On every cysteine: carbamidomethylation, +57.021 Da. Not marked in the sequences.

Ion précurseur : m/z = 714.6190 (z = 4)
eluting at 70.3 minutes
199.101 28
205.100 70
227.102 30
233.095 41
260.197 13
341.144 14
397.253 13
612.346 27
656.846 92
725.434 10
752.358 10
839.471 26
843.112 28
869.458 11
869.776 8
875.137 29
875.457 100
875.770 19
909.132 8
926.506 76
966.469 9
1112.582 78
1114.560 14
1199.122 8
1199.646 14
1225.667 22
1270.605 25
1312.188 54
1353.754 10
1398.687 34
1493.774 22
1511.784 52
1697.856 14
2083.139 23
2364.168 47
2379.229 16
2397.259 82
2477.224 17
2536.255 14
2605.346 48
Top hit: MTPENAEFRPTLDKLWSNLSQHIK (confidence 99%)
Mods: none | Chemical formula: C127H199N35O38S | Calculated monoisotopic mass: 2854.4436 Da | Precursor mass error: +1.2 ppm | Intensity explained: 55% | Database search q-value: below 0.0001 | Protein: Hemerythrin-like domain-containing protein (SMACR_07679, A0A8S8ZVJ3) | Protein positions: 133-156 | Stretches of unproven order: M1-T2, P3-E4, N5-E7, F8-D13, S20-Q21, I23-K24
Matched peaks: 205.100 a2+, 227.102 int. PE, 233.095 b2+, 260.197 y2+, 341.144 int. PEN, 397.253 y3+, 612.346 y5+, 725.434 y6+, 839.471 y7+, 875.137 y22+++, 926.506 y8+, 1112.582 y9+, 1199.122 y20++, 1225.667 y10+, 1312.188 y22++, 1353.754 y11+, 2083.139 y17+, 2379.229 y20-H2O+, 2397.259 y20+, 2605.346 y22-H2O+

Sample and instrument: Biological source: Sordaria macrospora. Conditions of this sample: strain: R19027 (wild type); genotype: wild type; genome: PRJNA391581; material: mycelium; time: 7 days; medium: BMM liquid medium; method: trypsin digestion, pH 8. The proteins underwent trypsin digestion.